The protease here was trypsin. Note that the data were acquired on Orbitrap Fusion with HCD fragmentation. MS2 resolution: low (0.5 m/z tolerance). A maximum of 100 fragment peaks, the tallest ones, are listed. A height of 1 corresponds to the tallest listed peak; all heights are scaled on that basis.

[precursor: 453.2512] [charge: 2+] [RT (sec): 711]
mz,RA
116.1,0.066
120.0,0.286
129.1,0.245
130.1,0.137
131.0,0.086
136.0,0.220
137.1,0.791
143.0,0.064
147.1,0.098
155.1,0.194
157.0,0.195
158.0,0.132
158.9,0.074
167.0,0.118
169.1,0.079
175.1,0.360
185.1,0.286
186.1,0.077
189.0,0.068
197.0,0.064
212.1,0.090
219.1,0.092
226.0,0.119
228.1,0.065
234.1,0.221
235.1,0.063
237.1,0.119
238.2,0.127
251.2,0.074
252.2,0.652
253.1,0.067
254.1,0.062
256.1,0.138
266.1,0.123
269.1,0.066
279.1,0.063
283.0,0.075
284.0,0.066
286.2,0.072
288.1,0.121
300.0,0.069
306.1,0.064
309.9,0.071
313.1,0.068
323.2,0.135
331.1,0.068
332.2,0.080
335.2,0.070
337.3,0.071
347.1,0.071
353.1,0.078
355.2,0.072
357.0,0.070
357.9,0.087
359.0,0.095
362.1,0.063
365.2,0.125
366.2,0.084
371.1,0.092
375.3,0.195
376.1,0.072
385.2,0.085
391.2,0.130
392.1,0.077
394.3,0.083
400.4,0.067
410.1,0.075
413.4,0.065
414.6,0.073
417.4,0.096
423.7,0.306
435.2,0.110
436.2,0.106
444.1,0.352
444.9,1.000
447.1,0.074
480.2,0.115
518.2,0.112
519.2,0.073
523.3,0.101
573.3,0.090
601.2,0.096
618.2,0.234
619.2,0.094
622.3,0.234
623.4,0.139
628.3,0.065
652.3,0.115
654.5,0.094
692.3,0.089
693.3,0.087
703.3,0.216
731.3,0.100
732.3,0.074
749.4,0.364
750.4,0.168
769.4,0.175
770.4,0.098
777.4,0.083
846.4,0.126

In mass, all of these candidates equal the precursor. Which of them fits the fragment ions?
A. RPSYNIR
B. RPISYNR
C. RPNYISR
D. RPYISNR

Option A, RPSYNIR.

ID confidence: 0.95
Labelled peaks: y1 = 175.1, y2 = 288.1, y5 = 652.3, y6 = 749.4, y6²⁺ = 375.3, b5 = 618.2, b6 = 731.3, y1-H2O = 157.0, b2-NH3 = 237.1, b3-H2O = 323.2, b5-NH3 = 601.2, a1 = 129.1, a2 = 226.0, a3 = 313.1, prec-H2O²⁺ = 444.1, immonium Y = 136.0, b5 iso1 = 619.2, y6 iso1 = 750.4